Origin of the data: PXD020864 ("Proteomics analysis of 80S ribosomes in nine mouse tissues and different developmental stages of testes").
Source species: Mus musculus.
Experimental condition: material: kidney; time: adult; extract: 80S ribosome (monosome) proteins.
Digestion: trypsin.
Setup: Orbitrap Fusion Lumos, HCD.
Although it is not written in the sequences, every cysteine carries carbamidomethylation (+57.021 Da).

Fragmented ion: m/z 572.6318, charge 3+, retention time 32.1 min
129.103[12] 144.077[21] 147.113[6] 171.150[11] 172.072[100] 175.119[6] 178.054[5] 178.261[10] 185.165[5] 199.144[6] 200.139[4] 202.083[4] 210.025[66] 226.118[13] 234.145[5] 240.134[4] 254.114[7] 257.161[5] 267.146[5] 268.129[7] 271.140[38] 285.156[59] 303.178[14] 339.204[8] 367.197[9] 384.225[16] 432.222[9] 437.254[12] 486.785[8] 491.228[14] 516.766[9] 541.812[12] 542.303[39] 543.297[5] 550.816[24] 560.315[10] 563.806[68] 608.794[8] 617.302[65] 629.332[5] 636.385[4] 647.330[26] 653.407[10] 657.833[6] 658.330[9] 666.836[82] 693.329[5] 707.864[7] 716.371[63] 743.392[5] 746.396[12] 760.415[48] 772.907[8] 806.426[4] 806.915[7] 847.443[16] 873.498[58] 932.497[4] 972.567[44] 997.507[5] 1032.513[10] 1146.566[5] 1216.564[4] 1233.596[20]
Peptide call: NGLVVSNGQTWKEQR
Confidence: 0.99
Theoretical neutral mass: 1714.8751 Da
Precursor mass error: -0.9 ppm
Protein: Cytochrome P450 2J5 (Cyp2j5, O54749)
Protein positions: 124-138
Species: Mus musculus
Annotation: {"y1": 175.119, "y2": 303.178, "y3": 432.222, "y4": 560.315, "y5": 746.396, "y6": 847.443, "y8": 1032.513, "y8(2+)": 516.766, "y9": 1146.566, "y10": 1233.596, "y10(2+)": 617.302, "y11(2+)": 666.836, "y12(2+)": 716.371, "y13(2+)": 772.907, "b2": 172.072, "b3": 285.156, "b4": 384.225, "y4-H2O": 542.303, "y10-NH3": 1216.564, "y10-NH3(2+)": 608.794, "y11-H2O(2+)": 657.833, "y11-NH3(2+)": 658.330, "y12-NH3(2+)": 707.864, "b3-H2O": 267.146, "b3-NH3": 268.129, "b4-NH3": 367.197, "a2": 144.077, "a3": 257.161, "internal-VV-CO": 171.150, "internal-VV": 199.144, "internal-SN": 202.083}